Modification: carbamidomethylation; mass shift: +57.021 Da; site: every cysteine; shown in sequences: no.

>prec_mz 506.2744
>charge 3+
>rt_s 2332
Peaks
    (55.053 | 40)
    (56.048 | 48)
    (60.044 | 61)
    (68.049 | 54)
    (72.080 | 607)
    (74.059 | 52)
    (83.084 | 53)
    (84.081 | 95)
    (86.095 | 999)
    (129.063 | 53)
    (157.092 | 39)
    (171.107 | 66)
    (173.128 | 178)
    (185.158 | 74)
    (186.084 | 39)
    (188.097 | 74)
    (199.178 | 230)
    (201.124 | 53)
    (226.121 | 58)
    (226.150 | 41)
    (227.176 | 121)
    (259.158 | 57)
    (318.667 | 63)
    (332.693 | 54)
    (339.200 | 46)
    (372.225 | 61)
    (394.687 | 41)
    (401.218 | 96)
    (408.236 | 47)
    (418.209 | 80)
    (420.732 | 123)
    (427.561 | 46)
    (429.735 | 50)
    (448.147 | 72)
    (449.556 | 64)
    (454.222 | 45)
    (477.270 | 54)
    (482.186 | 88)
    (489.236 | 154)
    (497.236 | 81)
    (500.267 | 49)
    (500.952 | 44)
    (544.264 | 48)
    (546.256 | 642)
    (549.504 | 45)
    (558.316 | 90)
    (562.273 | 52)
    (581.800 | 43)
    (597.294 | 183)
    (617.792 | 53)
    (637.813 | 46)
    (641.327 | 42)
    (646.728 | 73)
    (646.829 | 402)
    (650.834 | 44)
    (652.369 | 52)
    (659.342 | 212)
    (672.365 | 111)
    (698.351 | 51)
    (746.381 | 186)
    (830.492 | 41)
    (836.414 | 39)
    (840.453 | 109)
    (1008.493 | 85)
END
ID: TVK[Carbamyl]VSNVSLGANER 75% / [Carbamyl]-TVKVSNVSLGANER 10%
The doubt is over which residue is modified.
Source protein: Protein vip1 (L484_017758, W9RDT5)
Measured neutral mass: 1515.801 Da
Interpreted peaks for the first candidate: 418.209 = y3+ +NER; 489.236 = y4+ +A; 546.256 = y5+ +G; 659.342 = y6+ +L; 746.381 = y7+ +S; 201.124 = b2+ +TV; 372.225 = b3+ +K[Carbamyl]; 558.316 = b5+ +VS; 672.365 = b6+ +N; 429.735 = b8++ +VS; 641.327 = y6-H2O+; 840.453 = b8-H2O+; 420.732 = b8-H2O++; 477.270 = b9-H2O++; 74.059 = a1+; 173.128 = a2+; 500.267 = precursor-H2O+++; 60.044 = imm. S; 72.080 = imm. V; 86.095 = imm. L/I

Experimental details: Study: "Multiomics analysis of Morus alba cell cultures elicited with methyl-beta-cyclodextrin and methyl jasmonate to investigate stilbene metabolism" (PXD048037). Species of origin: Morus alba. Sample conditions: material: suspension culture cells; extract: total protein, phenol extraction, tryptic digest. Protease used: trypsin. Acquisition details: instrument 6550 iFunnel Q-TOF LC/MS, fragmentation CID.